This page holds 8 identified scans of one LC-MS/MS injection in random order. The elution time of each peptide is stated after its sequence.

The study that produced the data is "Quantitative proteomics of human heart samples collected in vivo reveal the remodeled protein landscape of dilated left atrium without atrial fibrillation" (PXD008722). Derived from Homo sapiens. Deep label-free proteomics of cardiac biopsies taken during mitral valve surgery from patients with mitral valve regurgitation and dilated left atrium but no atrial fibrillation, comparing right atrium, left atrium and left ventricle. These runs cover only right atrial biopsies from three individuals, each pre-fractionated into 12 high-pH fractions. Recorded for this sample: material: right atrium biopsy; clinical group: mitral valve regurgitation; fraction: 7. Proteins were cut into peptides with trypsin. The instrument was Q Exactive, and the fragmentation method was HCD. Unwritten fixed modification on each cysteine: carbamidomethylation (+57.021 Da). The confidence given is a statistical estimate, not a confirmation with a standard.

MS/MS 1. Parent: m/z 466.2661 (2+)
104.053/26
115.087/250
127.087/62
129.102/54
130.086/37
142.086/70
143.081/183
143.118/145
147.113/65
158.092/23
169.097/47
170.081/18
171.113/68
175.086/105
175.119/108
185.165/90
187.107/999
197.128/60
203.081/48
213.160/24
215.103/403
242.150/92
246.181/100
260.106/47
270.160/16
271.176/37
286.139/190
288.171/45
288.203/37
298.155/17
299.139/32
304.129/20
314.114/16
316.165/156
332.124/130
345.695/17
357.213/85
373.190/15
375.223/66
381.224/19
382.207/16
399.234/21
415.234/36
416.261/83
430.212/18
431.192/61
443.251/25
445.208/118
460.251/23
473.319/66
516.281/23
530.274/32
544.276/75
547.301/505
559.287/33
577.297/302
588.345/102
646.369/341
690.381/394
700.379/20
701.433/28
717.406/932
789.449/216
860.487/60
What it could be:
  AAVLW(+15.99)EVK, 90%
What each peak is:
104.053/26 none
115.087/250 a2+
127.087/62 none
129.102/54 y1-H2O+
130.086/37 y1-NH3+
142.086/70 none
143.081/183 b2+
143.118/145 none
147.113/65 y1+
158.092/23 none
169.097/47 none
170.081/18 none
171.113/68 none
175.086/105 none
175.119/108 none
185.165/90 none
187.107/999 none
197.128/60 none
203.081/48 none
213.160/24 none
215.103/403 none
242.150/92 b3+
246.181/100 y2+
260.106/47 none
270.160/16 none
271.176/37 none
286.139/190 none
288.171/45 none
288.203/37 none
298.155/17 none
299.139/32 none
304.129/20 none
314.114/16 none
316.165/156 none
332.124/130 none
345.695/17 y5++
357.213/85 y3-H2O+
373.190/15 none
375.223/66 y3+
381.224/19 none
382.207/16 none
399.234/21 none
415.234/36 internal VLW(+15.99)
416.261/83 none
430.212/18 none
431.192/61 internal W(+15.99)EV
443.251/25 none
445.208/118 internal LW(+15.99)E
460.251/23 none
473.319/66 none
516.281/23 none
530.274/32 none
544.276/75 internal VLW(+15.99)E
547.301/505 none
559.287/33 y4-H2O+
577.297/302 y4+
588.345/102 none
646.369/341 none
690.381/394 y5+
700.379/20 none
701.433/28 none
717.406/932 none
789.449/216 y6+
860.487/60 y7+
RT: 30.8 min

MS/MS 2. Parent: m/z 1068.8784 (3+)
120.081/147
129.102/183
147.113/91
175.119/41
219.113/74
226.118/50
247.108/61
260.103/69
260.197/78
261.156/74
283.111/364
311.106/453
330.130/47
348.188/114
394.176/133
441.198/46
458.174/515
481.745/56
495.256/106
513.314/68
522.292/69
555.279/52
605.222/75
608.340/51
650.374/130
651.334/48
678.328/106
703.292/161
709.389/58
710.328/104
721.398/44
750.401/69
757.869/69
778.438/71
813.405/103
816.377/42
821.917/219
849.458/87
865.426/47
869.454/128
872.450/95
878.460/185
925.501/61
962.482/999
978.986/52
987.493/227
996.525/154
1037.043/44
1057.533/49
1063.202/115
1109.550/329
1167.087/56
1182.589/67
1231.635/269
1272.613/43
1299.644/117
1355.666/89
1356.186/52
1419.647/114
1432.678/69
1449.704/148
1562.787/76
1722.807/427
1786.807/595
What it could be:
  SRGVLHQFSGTETNKIW(+31.99)PYVYTLFSNK, 90%
What each peak is:
120.081/147 immonium F
129.102/183 y1-H2O+
147.113/91 y1+
175.119/41 none
219.113/74 none
226.118/50 none
247.108/61 none
260.103/69 none
260.197/78 none
261.156/74 y2+
283.111/364 none
311.106/453 none
330.130/47 none
348.188/114 y3+
394.176/133 none
441.198/46 none
458.174/515 none
481.745/56 none
495.256/106 y4+
513.314/68 b5+
522.292/69 none
555.279/52 none
605.222/75 none
608.340/51 y5+
650.374/130 b6+
651.334/48 none
678.328/106 none
703.292/161 none
709.389/58 y6+
710.328/104 none
721.398/44 none
750.401/69 none
757.869/69 b14++
778.438/71 b7+
813.405/103 b15-NH3++
816.377/42 none
821.917/219 b15++
849.458/87 none
865.426/47 none
869.454/128 b16-H2O++
872.450/95 y7+
878.460/185 b16++
925.501/61 b8+
962.482/999 none
978.986/52 b17-NH3++
987.493/227 b17++
996.525/154 none
1037.043/44 none
1057.533/49 none
1063.202/115 parent-NH3+++
1109.550/329 none
1167.087/56 b20++
1182.589/67 none
1231.635/269 y10+
1272.613/43 none
1299.644/117 b12+
1355.666/89 none
1356.186/52 none
1419.647/114 none
1432.678/69 y11-NH3+
1449.704/148 y11+
1562.787/76 y12+
1722.807/427 none
1786.807/595 none
RT: 52.7 min

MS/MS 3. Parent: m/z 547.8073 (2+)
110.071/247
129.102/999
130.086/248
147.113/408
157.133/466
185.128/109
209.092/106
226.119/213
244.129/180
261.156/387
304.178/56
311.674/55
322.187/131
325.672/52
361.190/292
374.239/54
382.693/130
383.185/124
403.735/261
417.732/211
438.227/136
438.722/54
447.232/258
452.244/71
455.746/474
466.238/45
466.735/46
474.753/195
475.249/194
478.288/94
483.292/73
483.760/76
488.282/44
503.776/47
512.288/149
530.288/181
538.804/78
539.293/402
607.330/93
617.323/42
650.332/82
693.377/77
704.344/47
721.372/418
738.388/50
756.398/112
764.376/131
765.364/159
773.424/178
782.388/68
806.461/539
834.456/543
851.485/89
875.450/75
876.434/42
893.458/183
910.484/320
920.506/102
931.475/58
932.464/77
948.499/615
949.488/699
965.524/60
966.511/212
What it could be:
  ALHRENLNK, 99%
What each peak is:
110.071/247 immonium H
129.102/999 y1-H2O+
130.086/248 y1-NH3+
147.113/408 y1+
157.133/466 a2+
185.128/109 b2+
209.092/106 none
226.119/213 none
244.129/180 y2-NH3+
261.156/387 y2+
304.178/56 b3-H2O+
311.674/55 none
322.187/131 b3+
325.672/52 none
361.190/292 b6++
374.239/54 y3+
382.693/130 none
383.185/124 none
403.735/261 none
417.732/211 b7++
438.227/136 none
438.722/54 none
447.232/258 y7-NH3++
452.244/71 none
455.746/474 y7++
466.238/45 b8-NH3++
466.735/46 b8-NH3++ 13C
474.753/195 b8++
475.249/194 none
478.288/94 b4+
483.292/73 none
483.760/76 none
488.282/44 y4+
503.776/47 y8-NH3++
512.288/149 y8++
530.288/181 none
538.804/78 parent-H2O++
539.293/402 parent-NH3++
607.330/93 b5+
617.323/42 y5+
650.332/82 none
693.377/77 a6+
704.344/47 b6-NH3+
721.372/418 b6+
738.388/50 none
756.398/112 y6-NH3+
764.376/131 none
765.364/159 none
773.424/178 y6+
782.388/68 none
806.461/539 a7+
834.456/543 b7+
851.485/89 none
875.450/75 none
876.434/42 none
893.458/183 y7-NH3+
910.484/320 y7+
920.506/102 a8+
931.475/58 b8-NH3+
932.464/77 none
948.499/615 b8+
949.488/699 none
965.524/60 none
966.511/212 none
RT: 5.6 min

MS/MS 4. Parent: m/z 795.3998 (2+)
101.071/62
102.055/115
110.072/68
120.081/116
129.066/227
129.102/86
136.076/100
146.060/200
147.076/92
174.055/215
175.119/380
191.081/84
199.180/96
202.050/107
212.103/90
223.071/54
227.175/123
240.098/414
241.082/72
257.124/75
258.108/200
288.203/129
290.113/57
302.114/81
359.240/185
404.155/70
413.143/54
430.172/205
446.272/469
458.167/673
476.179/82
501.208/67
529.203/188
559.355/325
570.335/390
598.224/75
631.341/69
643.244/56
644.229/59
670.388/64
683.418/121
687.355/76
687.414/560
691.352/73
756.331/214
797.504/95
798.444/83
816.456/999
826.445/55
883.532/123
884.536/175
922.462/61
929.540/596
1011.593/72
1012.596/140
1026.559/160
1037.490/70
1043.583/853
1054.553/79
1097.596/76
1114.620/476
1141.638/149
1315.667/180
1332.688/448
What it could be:
  EQW(+31.99)ANLEQLSAIR, 90%
What each peak is:
101.071/62 immonium Q
102.055/115 a1+
110.072/68 none
120.081/116 none
129.066/227 none
129.102/86 none
136.076/100 none
146.060/200 none
147.076/92 none
174.055/215 none
175.119/380 y1+
191.081/84 none
199.180/96 none
202.050/107 none
212.103/90 none
223.071/54 none
227.175/123 none
240.098/414 b2-H2O+
241.082/72 b2-NH3+
257.124/75 none
258.108/200 b2+
288.203/129 y2+
290.113/57 internal W(+31.99)A
302.114/81 none
359.240/185 y3+
404.155/70 internal W(+31.99)AN
413.143/54 none
430.172/205 none
446.272/469 y4+
458.167/673 b3-H2O+
476.179/82 b3+
501.208/67 none
529.203/188 b4-H2O+
559.355/325 y5+
570.335/390 none
598.224/75 none
631.341/69 none
643.244/56 b5-H2O+
644.229/59 b5-NH3+
670.388/64 y6-NH3+
683.418/121 none
687.355/76 none
687.414/560 y6+
691.352/73 none
756.331/214 b6-H2O+
797.504/95 none
798.444/83 y7-H2O+
816.456/999 y7+
826.445/55 none
883.532/123 none
884.536/175 none
922.462/61 none
929.540/596 y8+
1011.593/72 none
1012.596/140 none
1026.559/160 y9-NH3+
1037.490/70 none
1043.583/853 y9+
1054.553/79 none
1097.596/76 y10-NH3+
1114.620/476 y10+
1141.638/149 none
1315.667/180 y11-NH3+
1332.688/448 y11+
RT: 48.3 min

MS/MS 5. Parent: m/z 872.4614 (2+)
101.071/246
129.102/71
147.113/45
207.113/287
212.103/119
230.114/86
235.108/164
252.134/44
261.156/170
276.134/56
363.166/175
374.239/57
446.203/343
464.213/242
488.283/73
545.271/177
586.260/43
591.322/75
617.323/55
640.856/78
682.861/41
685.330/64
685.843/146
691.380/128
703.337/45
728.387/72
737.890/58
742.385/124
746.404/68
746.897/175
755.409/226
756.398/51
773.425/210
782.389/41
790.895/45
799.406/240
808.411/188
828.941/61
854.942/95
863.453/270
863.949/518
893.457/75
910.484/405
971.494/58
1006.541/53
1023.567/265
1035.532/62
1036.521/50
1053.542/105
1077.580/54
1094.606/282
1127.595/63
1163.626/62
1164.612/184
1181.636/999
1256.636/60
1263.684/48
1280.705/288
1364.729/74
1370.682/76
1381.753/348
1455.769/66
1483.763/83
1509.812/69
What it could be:
  SFQTVSALHRENLNK, 99%
What each peak is:
101.071/246 immonium Q
129.102/71 y1-H2O+
147.113/45 y1+
207.113/287 a2+
212.103/119 internal QT-H2O
230.114/86 internal QT
235.108/164 b2+
252.134/44 none
261.156/170 y2+
276.134/56 internal FQ
363.166/175 b3+
374.239/57 y3+
446.203/343 b4-H2O+
464.213/242 b4+
488.283/73 y4+
545.271/177 b5-H2O+
586.260/43 none
591.322/75 y10++
617.323/55 y5+
640.856/78 y11++
682.861/41 y12-NH3++
685.330/64 none
685.843/146 b12++
691.380/128 y12++
703.337/45 b7-H2O+
728.387/72 none
737.890/58 none
742.385/124 b13++
746.404/68 y13-H2O++
746.897/175 y13-NH3++
755.409/226 y13++
756.398/51 y6-NH3+
773.425/210 y6+
782.389/41 none
790.895/45 b14-NH3++
799.406/240 b14++
808.411/188 none
828.941/61 y14++
854.942/95 none
863.453/270 parent-H2O++
863.949/518 parent-NH3++
893.457/75 y7-NH3+
910.484/405 y7+
971.494/58 b9+
1006.541/53 y8-NH3+
1023.567/265 y8+
1035.532/62 none
1036.521/50 none
1053.542/105 none
1077.580/54 y9-NH3+
1094.606/282 y9+
1127.595/63 b10+
1163.626/62 y10-H2O+
1164.612/184 y10-NH3+
1181.636/999 y10+
1256.636/60 b11+
1263.684/48 y11-NH3+
1280.705/288 y11+
1364.729/74 y12-NH3+
1370.682/76 b12+
1381.753/348 y12+
1455.769/66 a13+
1483.763/83 b13+
1509.812/69 y13+
RT: 20.9 min

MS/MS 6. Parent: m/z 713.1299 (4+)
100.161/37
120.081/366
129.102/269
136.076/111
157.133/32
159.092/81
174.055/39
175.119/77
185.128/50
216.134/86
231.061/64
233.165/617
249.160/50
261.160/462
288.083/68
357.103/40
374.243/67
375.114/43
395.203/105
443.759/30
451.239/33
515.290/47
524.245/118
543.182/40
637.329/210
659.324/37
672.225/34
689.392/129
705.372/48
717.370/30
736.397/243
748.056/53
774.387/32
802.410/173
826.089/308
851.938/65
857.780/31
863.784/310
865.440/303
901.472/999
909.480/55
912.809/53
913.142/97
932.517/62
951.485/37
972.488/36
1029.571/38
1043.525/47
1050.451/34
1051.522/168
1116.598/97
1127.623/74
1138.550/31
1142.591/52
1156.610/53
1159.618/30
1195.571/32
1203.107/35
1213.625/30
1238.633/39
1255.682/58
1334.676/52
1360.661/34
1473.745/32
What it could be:
  LFIAYQGRPTPTAVW(+31.99)SKPDSNLSLR, 90%
What each peak is:
100.161/37 none
120.081/366 immonium F
129.102/269 none
136.076/111 immonium Y
157.133/32 internal IA-CO
159.092/81 immonium W
174.055/39 none
175.119/77 y1+
185.128/50 internal IA
216.134/86 internal SK
231.061/64 none
233.165/617 a2+
249.160/50 none
261.160/462 b2+
288.083/68 none
357.103/40 none
374.243/67 b3+
375.114/43 none
395.203/105 none
443.759/30 none
451.239/33 y8++
515.290/47 y9++
524.245/118 none
543.182/40 none
637.329/210 none
659.324/37 y11-NH3++
672.225/34 none
689.392/129 y6+
705.372/48 y19+++
717.370/30 y12++
736.397/243 b6+
748.056/53 y20+++
774.387/32 none
802.410/173 y21+++
826.089/308 y22+++
851.938/65 y15++
857.780/31 none
863.784/310 y23+++
865.440/303 none
901.472/999 y8+
909.480/55 none
912.809/53 y24+++
913.142/97 y24+++ 13C
932.517/62 none
951.485/37 none
972.488/36 none
1029.571/38 y9+
1043.525/47 none
1050.451/34 none
1051.522/168 none
1116.598/97 y10+
1127.623/74 none
1138.550/31 none
1142.591/52 none
1156.610/53 none
1159.618/30 none
1195.571/32 none
1203.107/35 y21++
1213.625/30 none
1238.633/39 y22++
1255.682/58 none
1334.676/52 y11+
1360.661/34 none
1473.745/32 none
RT: 46.9 min

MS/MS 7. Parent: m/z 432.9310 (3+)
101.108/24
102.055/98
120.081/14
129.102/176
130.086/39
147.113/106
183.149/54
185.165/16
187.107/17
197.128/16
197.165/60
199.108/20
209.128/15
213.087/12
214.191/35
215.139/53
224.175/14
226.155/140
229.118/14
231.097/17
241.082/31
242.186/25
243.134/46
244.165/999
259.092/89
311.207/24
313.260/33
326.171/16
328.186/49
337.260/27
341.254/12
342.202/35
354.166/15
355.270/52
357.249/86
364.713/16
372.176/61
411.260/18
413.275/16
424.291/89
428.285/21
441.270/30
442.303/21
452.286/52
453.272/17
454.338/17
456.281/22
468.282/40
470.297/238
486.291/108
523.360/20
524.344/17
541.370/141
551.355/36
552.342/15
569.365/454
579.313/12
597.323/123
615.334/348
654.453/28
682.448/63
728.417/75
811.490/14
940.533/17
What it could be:
  KILDVLEEIPK, 99%
What each peak is:
101.108/24 a1+
102.055/98 immonium E
120.081/14 none
129.102/176 y1-H2O+
130.086/39 y1-NH3+
147.113/106 y1+
183.149/54 none
185.165/16 none
187.107/17 none
197.128/16 none
197.165/60 none
199.108/20 none
209.128/15 none
213.087/12 none
214.191/35 a2+
215.139/53 internal LE-CO
224.175/14 b2-H2O+
226.155/140 y2-H2O+
229.118/14 internal LD
231.097/17 internal EE-CO
241.082/31 internal EE-H2O
242.186/25 b2+
243.134/46 internal LE
244.165/999 y2+
259.092/89 internal EE
311.207/24 none
313.260/33 none
326.171/16 none
328.186/49 internal LDV
337.260/27 b3-H2O+
341.254/12 none
342.202/35 internal ILD
354.166/15 internal LEE-H2O
355.270/52 b3+
357.249/86 y3+
364.713/16 y6++
372.176/61 internal LEE
411.260/18 none
413.275/16 none
424.291/89 none
428.285/21 none
441.270/30 internal ILDV
442.303/21 a4+
452.286/52 b4-H2O+
453.272/17 b4-NH3+
454.338/17 none
456.281/22 none
468.282/40 y4-H2O+
470.297/238 b4+
486.291/108 y4+
523.360/20 none
524.344/17 none
541.370/141 a5+
551.355/36 b5-H2O+
552.342/15 b5-NH3+
569.365/454 b5+
579.313/12 none
597.323/123 y5-H2O+
615.334/348 y5+
654.453/28 a6+
682.448/63 b6+
728.417/75 y6+
811.490/14 b7+
940.533/17 b8+
RT: 51.8 min

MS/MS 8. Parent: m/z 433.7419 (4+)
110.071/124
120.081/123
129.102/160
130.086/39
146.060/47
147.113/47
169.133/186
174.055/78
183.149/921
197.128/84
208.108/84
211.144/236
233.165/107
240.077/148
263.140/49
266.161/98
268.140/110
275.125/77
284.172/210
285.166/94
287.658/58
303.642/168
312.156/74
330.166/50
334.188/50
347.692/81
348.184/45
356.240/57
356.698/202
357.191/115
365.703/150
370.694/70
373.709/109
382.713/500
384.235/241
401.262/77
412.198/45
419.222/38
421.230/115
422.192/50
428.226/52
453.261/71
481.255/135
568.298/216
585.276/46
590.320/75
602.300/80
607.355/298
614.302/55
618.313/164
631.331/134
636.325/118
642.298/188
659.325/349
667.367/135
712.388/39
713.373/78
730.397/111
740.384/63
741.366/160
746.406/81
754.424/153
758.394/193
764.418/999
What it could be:
  QRVW(+31.99)GVPIPVFHHK, 90%
What each peak is:
110.071/124 immonium H
120.081/123 immonium F
129.102/160 y1-H2O+
130.086/39 y1-NH3+
146.060/47 none
147.113/47 y1+
169.133/186 internal VP-CO
174.055/78 none
183.149/921 internal PI-CO
197.128/84 internal VP
208.108/84 none
211.144/236 internal PI
233.165/107 none
240.077/148 none
263.140/49 none
266.161/98 y2-H2O+
268.140/110 b2-NH3+
275.125/77 internal HH
284.172/210 y2+
285.166/94 b2+
287.658/58 none
303.642/168 none
312.156/74 none
330.166/50 b5++
334.188/50 y5++
347.692/81 none
348.184/45 none
356.240/57 a3+
356.698/202 none
357.191/115 none
365.703/150 none
370.694/70 b6-H2O++
373.709/109 none
382.713/500 y6++
384.235/241 b3+
401.262/77 none
412.198/45 none
419.222/38 b7-H2O++
421.230/115 y3+
422.192/50 internal FHH
428.226/52 b7++
453.261/71 none
481.255/135 internal PVFH
568.298/216 y4+
585.276/46 b4-NH3+
590.320/75 none
602.300/80 b4+
607.355/298 none
614.302/55 none
618.313/164 internal PVFHH
631.331/134 a5+
636.325/118 none
642.298/188 b5-NH3+
659.325/349 b5+
667.367/135 y5+
712.388/39 none
713.373/78 none
730.397/111 a6+
740.384/63 b6-H2O+
741.366/160 b6-NH3+
746.406/81 none
754.424/153 none
758.394/193 b6+
764.418/999 y6+
RT: 35.8 min